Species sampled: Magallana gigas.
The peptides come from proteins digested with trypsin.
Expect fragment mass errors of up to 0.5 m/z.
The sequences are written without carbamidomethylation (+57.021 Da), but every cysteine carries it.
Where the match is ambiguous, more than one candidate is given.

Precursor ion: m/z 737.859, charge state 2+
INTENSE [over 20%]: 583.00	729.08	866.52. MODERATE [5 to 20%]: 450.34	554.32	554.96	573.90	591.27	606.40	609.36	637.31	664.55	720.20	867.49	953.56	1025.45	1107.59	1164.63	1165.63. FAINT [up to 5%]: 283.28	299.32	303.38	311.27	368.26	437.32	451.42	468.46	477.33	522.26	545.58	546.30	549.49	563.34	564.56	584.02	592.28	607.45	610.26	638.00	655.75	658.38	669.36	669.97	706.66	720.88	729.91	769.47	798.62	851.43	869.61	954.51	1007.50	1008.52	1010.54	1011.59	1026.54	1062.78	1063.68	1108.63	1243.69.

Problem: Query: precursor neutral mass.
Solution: With 1.00728 as the proton mass, (m/z − 1.00728) × 2 = 1473.703 Da.

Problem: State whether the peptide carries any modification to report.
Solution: No, there is none to report.

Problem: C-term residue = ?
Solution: R (arginine).

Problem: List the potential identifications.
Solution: {"FYGPGSPYGVFAGR": "99%"}

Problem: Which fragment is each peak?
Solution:
m/z 283.28: a(2)
m/z 368.26: b(3)
m/z 450.34: y(4)
m/z 451.42: y(4) iso1
m/z 554.32: y(11)^2
m/z 573.90: y(12)-H2O^2
m/z 583.00: y(12)^2
m/z 591.27: b(6)-H2O
m/z 606.40: y(6)
m/z 607.45: y(6) iso1
m/z 609.36: b(6)
m/z 610.26: b(6) iso1
m/z 664.55: y(13)^2
m/z 729.08: parent-H2O^2
m/z 866.52: y(8)
m/z 867.49: y(8) iso1
m/z 869.61: b(8)
m/z 953.56: y(9)
m/z 954.51: y(9) iso1
m/z 1007.50: b(10)-H2O
m/z 1010.54: y(10)
m/z 1011.59: y(10) iso1
m/z 1025.45: b(10)
m/z 1026.54: b(10) iso1
m/z 1107.59: y(11)
m/z 1108.63: y(11) iso1
m/z 1164.63: y(12)
m/z 1165.63: y(12) iso1
m/z 1243.69: b(12)

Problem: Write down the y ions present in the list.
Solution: y4, y6, y8, y9, y10, y11, y12 and y13.

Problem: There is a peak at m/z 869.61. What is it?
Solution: m/z 869.61 is labelled b(8), which refers to the first 8 residues (FYGPGSPY), charge 1+.